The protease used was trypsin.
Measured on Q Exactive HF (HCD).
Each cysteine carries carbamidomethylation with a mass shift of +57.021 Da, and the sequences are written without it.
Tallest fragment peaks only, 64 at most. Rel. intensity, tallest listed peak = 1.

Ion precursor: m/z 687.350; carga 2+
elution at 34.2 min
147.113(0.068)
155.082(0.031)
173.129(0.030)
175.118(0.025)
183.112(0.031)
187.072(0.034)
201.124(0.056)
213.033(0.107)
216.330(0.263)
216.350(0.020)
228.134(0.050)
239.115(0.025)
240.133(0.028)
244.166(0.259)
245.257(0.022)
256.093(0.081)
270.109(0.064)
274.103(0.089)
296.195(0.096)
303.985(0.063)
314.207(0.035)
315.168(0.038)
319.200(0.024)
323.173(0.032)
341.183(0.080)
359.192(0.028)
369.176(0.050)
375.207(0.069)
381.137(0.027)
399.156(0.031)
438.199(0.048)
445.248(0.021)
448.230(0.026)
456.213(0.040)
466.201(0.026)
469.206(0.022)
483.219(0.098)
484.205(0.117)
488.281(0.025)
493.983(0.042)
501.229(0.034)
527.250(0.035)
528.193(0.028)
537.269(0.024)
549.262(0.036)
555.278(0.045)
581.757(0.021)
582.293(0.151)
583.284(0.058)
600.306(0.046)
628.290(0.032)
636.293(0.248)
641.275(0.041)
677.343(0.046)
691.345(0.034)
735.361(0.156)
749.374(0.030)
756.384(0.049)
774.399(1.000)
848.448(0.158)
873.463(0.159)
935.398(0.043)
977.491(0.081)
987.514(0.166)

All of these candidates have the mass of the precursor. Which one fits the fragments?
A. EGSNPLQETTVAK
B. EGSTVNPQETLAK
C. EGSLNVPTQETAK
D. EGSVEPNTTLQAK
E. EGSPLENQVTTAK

Answer: C, EGSLNVPTQETAK. Tally of matched b and y ions: 4 for A, 3 for B, 10 for C, 3 for D and 4 for E.

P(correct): 99%
Ion assignments:
147.113 y1
319.200 y3
677.343 y6
774.399 y7
873.463 y8
987.514 y9
187.072 b2
274.103 b3
501.229 b5
600.306 b6
201.124 y2-NH3
756.384 y7-H2O
256.093 b3-H2O
369.176 b4-H2O
483.219 b5-H2O
484.205 b5-NH3
582.293 b6-H2O
583.284 b6-NH3
228.134 internal LN
315.168 internal SLN
628.290 internal PTQETA